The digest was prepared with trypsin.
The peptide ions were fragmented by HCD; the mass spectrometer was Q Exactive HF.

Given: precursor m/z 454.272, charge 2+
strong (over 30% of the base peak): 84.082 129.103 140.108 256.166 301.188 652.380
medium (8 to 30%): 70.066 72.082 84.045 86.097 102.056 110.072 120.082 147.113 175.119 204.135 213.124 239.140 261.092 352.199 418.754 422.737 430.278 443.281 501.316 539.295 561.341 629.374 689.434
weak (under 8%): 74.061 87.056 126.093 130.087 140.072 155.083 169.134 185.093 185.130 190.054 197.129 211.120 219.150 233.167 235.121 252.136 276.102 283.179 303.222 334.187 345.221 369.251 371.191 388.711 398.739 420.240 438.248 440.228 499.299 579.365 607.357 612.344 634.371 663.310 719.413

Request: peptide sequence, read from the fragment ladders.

Precursor m/z 454.272 at 2+ works out to 906.529 Da neutral mass.

y fragments, read from the C-terminus, starting with one water and one proton (19.018):
y1 147.113: +128.095 = K
y2 204.135: +57.022 = G
y3 301.188: +97.053 = P
y4 438.248: +137.060 = H
y5 539.295: +101.047 = T
y6 652.380: +113.085 = L/I
MH+ - last y ion: 255.16 = a gap (could be R + V, in either order)

b series, read from the N-terminus, beginning at a proton (1.007):
b2 256.166: +255.159 = a gap (could be R + V, in either order)
b3 369.251: +113.085 = L/I
b5 607.357: +238.106 = a gap (could be H + T, in either order)
Last b -> MH+ - H2O (whole peptide): 282.17 = a gap that this step does not resolve

Together the steps give [255.159]LTHPGK, with each open stretch written as its mass. L is written for L/I.

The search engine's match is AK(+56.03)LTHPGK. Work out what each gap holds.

- AK(+56.03): calculated 255.158, observed 255.159
The whole peptide comes to 906.529 Da, against 906.529 measured.

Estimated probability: 90%
Marked peaks:
147.113 y1
204.135 y2
301.188 y3
438.248 y4
539.295 y5
652.380 y6
418.754 y7 2+
256.166 b2
369.251 b3
607.357 b5
129.103 y1-H2O
130.087 y1-NH3
283.179 y3-H2O
420.240 y4-H2O
634.371 y6-H2O
239.140 b2-NH3
579.365 a5
334.187 LTH-H2O internal
352.199 LTH internal
70.066 P immonium
74.061 T immonium
84.082 K-NH3 immonium
86.097 L/I immonium
110.072 H immonium